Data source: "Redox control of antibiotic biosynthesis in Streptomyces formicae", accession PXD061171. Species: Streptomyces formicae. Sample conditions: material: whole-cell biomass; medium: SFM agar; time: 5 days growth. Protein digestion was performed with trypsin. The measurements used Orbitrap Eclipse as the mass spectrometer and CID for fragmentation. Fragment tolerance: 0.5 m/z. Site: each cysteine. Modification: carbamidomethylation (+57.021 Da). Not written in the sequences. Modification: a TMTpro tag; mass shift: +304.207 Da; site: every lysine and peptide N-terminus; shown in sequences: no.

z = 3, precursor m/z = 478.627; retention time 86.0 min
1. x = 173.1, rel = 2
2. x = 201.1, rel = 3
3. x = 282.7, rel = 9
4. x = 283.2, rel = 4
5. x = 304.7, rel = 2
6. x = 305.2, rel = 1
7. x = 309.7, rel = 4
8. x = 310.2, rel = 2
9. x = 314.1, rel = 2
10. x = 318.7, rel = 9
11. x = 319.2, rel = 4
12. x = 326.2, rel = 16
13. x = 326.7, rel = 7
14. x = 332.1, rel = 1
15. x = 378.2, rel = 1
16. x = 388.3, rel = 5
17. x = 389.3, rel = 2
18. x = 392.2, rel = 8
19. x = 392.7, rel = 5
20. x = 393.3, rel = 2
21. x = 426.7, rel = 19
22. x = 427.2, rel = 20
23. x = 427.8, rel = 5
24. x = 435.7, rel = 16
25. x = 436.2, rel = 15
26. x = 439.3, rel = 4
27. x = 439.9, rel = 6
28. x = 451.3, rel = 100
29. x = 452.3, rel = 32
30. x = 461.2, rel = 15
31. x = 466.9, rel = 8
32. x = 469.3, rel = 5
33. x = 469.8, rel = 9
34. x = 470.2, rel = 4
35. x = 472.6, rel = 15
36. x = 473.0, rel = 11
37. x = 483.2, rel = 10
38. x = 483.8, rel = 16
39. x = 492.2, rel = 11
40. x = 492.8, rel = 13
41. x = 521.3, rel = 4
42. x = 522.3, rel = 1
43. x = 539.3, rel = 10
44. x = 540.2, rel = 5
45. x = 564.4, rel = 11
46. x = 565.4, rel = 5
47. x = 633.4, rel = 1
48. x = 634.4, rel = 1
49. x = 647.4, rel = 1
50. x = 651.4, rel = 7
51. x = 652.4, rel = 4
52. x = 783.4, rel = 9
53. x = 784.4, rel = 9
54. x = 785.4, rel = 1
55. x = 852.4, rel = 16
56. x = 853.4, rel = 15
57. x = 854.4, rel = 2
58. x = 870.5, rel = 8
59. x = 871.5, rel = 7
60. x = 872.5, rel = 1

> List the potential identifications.
FSPFSLK
ID confidence: confident

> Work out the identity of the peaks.
282.7  y2++
318.7  b3++
326.2  y3++
392.2  b4++
426.7  b5-H2O++
435.7  b5++
439.3  y5-H2O++
451.3  y1+
472.6  prec-H2O+++
492.8  b6++
521.3  b2-H2O+
522.3  b2-H2O+ iso1
539.3  b2+
564.4  y2+
565.4  y2+ iso1
651.4  y3+
652.4  y3+ iso1
783.4  b4+
852.4  b5-H2O+
870.5  b5+